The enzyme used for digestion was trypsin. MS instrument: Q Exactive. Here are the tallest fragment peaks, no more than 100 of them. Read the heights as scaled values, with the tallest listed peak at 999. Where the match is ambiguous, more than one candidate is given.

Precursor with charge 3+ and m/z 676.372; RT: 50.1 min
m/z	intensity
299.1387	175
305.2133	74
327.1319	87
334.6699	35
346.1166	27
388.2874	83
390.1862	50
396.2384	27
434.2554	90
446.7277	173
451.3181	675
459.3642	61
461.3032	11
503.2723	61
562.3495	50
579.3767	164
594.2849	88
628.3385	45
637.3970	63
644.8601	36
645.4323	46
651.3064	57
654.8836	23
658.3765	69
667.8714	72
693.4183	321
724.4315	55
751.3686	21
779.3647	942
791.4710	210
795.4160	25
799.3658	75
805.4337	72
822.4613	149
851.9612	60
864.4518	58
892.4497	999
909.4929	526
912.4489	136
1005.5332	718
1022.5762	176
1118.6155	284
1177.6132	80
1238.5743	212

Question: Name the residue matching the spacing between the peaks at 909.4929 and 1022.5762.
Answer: It works out to 113.0833, which fits leucine or isoleucine (L/I) (residue mass 113.0841).

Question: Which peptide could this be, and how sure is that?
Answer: (+304.21)-EC(+57.02)GQLLISENQK(+304.21)
How sure: confident, 99%
Other possibilities: -

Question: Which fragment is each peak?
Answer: y1 (451.32), y2 (579.38), y3 (693.42), y4 (822.46), y5 (909.49), y6 (1022.58), b1 (434.26), b2 (594.28), b3 (651.31), b4 (779.36), b5 (892.45), b6 (1005.53), b7 (1118.62), y2-NH3 (562.35), y4-NH3 (805.43), a4 (751.37), a5 (864.45), int C(+57.02)GQ (346.12), cleaved tag (305.21)

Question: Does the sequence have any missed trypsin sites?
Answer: Missed cleavages: none.